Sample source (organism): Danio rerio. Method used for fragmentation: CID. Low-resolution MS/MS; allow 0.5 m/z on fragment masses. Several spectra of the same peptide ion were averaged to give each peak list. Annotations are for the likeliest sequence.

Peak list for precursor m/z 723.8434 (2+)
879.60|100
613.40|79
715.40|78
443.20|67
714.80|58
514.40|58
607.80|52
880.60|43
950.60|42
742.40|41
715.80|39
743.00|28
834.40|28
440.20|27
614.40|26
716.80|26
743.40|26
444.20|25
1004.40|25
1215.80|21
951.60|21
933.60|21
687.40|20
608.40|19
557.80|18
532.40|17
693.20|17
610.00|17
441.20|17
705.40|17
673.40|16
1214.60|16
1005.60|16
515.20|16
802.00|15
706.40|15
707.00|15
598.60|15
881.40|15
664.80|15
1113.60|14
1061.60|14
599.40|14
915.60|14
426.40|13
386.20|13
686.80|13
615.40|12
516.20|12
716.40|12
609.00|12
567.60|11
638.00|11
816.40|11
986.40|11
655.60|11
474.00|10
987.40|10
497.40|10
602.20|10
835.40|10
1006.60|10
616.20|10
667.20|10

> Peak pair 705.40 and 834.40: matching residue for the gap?
The two peaks differ by 129.00; this matches glutamate (E), residue mass 129.04.

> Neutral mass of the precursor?
1445.672 Da, where the mass equals 2 times (m/z − 1.00728).

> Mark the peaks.
| m/z | ion |
|---|---|
| 386.20 | y3 +PNR |
| 443.20 | y4 +G |
| 514.40 | y5 +A |
| 613.40 | y6 +V |
| 742.40 | y7 +E |
| 879.60 | y8 +H |
| 950.60 | y9 +A |
| 1113.60 | y10 +Y |
| 1214.60 | y11 +T |
| 607.80 | y11(2+) |
| 673.40 | y12(2+) +M |
| 497.40 | b4 |
| 705.40 | b6 +AH |
| 834.40 | b7 +E |
| 1004.40 | b9 +VA |
| 1061.60 | b10 +G |
| 687.40 | b6-H2O |
| 816.40 | b7-H2O |
| 986.40 | b9-H2O |
| 933.60 | b8 or y9-NH3 |
| 714.80 | p-H2O(2+) |
| 444.20 | y4+i |
| 614.40 | y6+i |
| 835.40 | b7+i |
| 880.60 | y8+i |
| 951.60 | y9+i |
| 1005.60 | b9+i |

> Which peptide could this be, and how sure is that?
TMTYAHEVAGPNR
Confidence: secure, 99%

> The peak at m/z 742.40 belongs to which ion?
That peak, m/z 742.40, is y7: the last 7 residues (EVAGPNR), charge 1+.

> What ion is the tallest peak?
That's y8 at m/z 879.60, in other words the last 8 residues (HEVAGPNR), charge 1+.

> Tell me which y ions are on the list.
y3, y4, y5, y6, y7, y8, y9, y10, y11 and y12.

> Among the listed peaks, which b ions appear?
b4, b6, b7, b9 and b10.